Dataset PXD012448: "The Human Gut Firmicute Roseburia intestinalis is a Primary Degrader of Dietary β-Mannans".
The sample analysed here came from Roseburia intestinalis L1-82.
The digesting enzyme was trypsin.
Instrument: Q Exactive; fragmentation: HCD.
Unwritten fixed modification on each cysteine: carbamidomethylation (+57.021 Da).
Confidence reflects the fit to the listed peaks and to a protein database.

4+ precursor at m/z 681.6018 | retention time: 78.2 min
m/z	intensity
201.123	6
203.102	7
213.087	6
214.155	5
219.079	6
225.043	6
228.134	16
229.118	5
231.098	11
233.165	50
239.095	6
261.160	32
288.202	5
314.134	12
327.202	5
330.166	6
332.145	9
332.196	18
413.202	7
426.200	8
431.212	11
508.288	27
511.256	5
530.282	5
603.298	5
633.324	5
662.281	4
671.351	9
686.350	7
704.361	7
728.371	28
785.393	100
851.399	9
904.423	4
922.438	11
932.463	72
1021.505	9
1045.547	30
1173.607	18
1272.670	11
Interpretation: LFAAETAM[+15.9949]AVTTEVVQLFGGYGYIR
ID confidence: confident
PTMs: oxidation on M8
Theoretical neutral mass: 2722.3676 Da
Precursor mass error: +3.8 ppm
Cleavages seen: 16 of 24
Protein: Acyl-CoA dehydrogenase, C-terminal domain protein (bcd, C7G575)
Protein positions: 326-350
Neutral mass: 2722.378 Da
Identified fragments: 288.202 [y_2] | 508.288 [y_4] | 671.351 [y_5] | 728.371 [y_6] | 785.393 [y_7] | 932.463 [y_8] | 1045.547 [y_9] | 1173.607 [y_10] | 1272.670 [y_11] | 261.160 [b_2] | 332.196 [b_3] | 633.324 [b_6] | 704.361 [b_7] | 851.399 [b_8] | 922.438 [b_9] | 1021.505 [b_10] | 686.350 [b_7-H2O] | 904.423 [b_9-H2O] | 233.165 [a_2] | 201.123 [internal-VT] | 203.102 [internal-TT] | 213.087 [internal-ET-H2O] | 219.079 [internal-AM[+15.9949]] | 228.134 [internal-VQ] | 229.118 [internal-EV] | 231.098 [internal-ET] | 314.134 [internal-TTE-H2O] | 327.202 [internal-VVQ] | 330.166 [internal-TEV] | 332.145 [internal-TTE] | 431.212 [internal-VTTE]